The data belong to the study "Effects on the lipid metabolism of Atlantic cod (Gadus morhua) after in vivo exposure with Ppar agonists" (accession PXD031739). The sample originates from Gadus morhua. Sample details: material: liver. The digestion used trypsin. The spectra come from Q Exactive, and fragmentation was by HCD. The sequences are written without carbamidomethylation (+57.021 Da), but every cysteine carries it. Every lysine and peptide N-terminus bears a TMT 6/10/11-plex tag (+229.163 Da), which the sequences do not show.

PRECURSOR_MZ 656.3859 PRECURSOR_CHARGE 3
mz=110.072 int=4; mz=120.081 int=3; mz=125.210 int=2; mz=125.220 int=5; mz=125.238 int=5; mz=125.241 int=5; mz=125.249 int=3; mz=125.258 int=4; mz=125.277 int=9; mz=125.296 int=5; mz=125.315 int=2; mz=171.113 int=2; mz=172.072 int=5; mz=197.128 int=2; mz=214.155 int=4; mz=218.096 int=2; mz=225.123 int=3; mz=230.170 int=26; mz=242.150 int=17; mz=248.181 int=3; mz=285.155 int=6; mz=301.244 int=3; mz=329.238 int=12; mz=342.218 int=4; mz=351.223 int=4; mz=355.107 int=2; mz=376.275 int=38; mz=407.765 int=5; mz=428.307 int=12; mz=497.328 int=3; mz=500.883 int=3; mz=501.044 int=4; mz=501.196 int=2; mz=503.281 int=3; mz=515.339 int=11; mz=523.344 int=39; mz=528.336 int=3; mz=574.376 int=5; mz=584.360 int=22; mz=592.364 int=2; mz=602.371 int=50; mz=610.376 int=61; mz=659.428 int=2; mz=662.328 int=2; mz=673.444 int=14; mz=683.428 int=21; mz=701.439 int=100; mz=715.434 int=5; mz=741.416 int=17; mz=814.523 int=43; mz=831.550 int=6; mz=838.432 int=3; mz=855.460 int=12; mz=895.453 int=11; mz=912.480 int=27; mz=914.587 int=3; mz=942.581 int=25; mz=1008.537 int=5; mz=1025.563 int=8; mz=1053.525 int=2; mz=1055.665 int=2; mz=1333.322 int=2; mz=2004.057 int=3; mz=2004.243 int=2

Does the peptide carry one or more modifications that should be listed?
No, none.

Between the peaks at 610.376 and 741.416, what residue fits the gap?
A residue mass of 131.040, that of methionine (M), matches the observed gap of 131.040.

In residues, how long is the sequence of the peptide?
A total of 14 residues.

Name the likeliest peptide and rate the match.
VVSSVLQLGNMSFK
Confidence: 0.99

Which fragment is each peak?
  376.275 y1
  523.344 y2
  610.376 y3
  741.416 y4
  855.460 y5
  912.480 y6
  1025.563 y7
  329.238 b1
  428.307 b2
  515.339 b3
  602.371 b4
  701.439 b5
  814.523 b6
  942.581 b7
  1055.665 b8
  592.364 y3-H2O
  838.432 y5-NH3
  895.453 y6-NH3
  1008.537 y7-NH3
  497.328 b3-H2O
  584.360 b4-H2O
  683.428 b5-H2O
  301.244 a1
  574.376 a4
  673.444 a5
  914.587 a7
  171.113 int. LG
  172.072 int. GN
  214.155 int. LQ-CO
  242.150 int. LQ
  285.155 int. LGN
  120.081 imm F
  230.170 tag ion

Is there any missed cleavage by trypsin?
Zero.

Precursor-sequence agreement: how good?
Taking 656.3848 as the calculated m/z, the error equals +1.6 ppm.

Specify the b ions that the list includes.
b1, b2, b3, b4, b5, b6, b7 and b8.

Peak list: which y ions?
y1, y2, y3, y4, y5, y6 and y7.